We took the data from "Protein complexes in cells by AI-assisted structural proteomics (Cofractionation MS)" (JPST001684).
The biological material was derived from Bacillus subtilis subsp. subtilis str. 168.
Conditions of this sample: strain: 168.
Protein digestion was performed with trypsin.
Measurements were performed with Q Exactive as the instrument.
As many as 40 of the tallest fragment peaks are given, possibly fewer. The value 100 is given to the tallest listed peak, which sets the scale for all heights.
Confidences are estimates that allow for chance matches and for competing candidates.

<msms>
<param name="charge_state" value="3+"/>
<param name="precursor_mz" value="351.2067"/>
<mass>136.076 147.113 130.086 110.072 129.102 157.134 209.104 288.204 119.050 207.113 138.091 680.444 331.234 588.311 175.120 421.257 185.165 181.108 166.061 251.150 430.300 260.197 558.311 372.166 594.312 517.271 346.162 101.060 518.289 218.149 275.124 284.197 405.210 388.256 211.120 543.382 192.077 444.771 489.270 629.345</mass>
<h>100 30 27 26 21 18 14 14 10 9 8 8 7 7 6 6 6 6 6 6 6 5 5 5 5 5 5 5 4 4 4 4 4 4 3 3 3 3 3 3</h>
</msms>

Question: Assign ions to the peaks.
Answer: 147.11: y1+, 260.20: y2+, 331.23: y3+, 430.30: y4+, 543.38: y5+, 680.44: y6+, 444.77: y8++, 372.17: b3+, 129.10: y1-H2O+, 130.09: y1-NH3+, 207.11: a2+, 181.11: int(AH-CO), 209.10: int(AH), 251.15: int(HL), 275.12: int(HH), 284.20: int(LVA), 346.16: int(AHH), 421.26: int(HLVA), 110.07: Imm-H, 136.08: Imm-Y

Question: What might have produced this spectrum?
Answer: {"YAHHLVAIK": "99%"}

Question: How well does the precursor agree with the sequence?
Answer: The deviation from the calculated m/z of 351.2064 is +0.8 ppm.